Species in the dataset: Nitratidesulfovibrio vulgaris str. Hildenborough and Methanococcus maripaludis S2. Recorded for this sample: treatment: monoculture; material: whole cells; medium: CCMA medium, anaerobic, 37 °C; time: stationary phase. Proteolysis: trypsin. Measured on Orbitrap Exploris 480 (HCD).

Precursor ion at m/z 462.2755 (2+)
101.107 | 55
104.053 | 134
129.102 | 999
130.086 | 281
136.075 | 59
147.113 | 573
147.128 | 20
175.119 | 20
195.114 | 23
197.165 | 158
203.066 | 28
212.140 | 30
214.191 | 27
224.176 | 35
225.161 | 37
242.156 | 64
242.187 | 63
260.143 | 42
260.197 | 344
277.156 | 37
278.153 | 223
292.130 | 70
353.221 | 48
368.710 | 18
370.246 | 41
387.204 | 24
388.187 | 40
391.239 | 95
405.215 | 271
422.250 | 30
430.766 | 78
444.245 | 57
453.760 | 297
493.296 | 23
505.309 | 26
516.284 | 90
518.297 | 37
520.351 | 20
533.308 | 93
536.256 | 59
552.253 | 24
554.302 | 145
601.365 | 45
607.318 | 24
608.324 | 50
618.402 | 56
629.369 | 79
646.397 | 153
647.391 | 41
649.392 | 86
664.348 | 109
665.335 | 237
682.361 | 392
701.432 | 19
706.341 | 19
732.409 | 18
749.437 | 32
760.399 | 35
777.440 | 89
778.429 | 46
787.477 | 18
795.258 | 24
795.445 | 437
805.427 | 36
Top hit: KIQYLMK
Posterior probability: 0.99
Alternatives: nothing close
Mods: none | Monoisotopic mass: 922.5310 Da | Precursor mass error: +5.9 ppm | Bond coverage: 6 of 6 | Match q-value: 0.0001 | Protein: Acetylglutamate kinase (argB, Q6M154) | Species: Methanococcus maripaludis | Measured neutral mass: 922.536 Da
Peak labels: 101.107 [a1], 104.053 [immonium M], 129.102 [y1-H2O], 130.086 [y1-NH3], 136.075 [immonium Y], 147.113 [y1], 214.191 [a2], 224.176 [b2-H2O], 225.161 [b2-NH3], 242.187 [b2], 260.143 [y2-H2O], 277.156 [int YL], 278.153 [y2], 292.130 [int QY], 353.221 [b3-NH3], 370.246 [b3], 391.239 [y3], 405.215 [int IQY], 453.760 [precursor-NH3++], 516.284 [b4-NH3], 518.297 [int IQYL], 533.308 [b4], 536.256 [int QYLM], 554.302 [y4], 618.402 [a5], 629.369 [b5-NH3], 646.397 [b5], 665.335 [y5-NH3], 682.361 [y5], 749.437 [a6], 777.440 [b6], 795.445 [y6]